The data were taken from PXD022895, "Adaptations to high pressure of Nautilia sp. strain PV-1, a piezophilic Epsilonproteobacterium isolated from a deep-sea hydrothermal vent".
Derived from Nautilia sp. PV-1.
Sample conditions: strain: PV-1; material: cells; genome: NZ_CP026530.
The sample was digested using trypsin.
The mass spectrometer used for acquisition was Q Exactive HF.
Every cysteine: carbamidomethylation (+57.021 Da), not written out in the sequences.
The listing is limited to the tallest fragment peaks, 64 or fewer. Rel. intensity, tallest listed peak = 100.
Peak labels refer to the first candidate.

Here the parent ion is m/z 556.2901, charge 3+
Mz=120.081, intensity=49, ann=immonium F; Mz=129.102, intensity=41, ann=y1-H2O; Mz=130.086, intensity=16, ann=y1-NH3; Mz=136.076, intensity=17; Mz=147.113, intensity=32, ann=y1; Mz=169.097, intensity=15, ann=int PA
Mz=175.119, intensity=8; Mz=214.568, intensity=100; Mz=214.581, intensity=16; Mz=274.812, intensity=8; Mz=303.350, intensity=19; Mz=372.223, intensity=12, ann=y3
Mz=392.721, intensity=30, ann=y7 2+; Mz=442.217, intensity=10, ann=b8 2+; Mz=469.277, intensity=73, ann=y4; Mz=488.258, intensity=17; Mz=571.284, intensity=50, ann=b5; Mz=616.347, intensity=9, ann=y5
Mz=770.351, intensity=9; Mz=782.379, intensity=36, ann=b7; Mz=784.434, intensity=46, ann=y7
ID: ALRDDPNTPAFPPQK 0.99
Mods: none
Formula: C74H115N21O23
Error: +0.6 ppm
Explained intensity: 68%
From protein: Nitrogen fixation protein NifU (NAMH_0813, B9L9A8)
Order not fixed by the main ion series: A1-D5, P6-N7, P9-A10, P13-Q14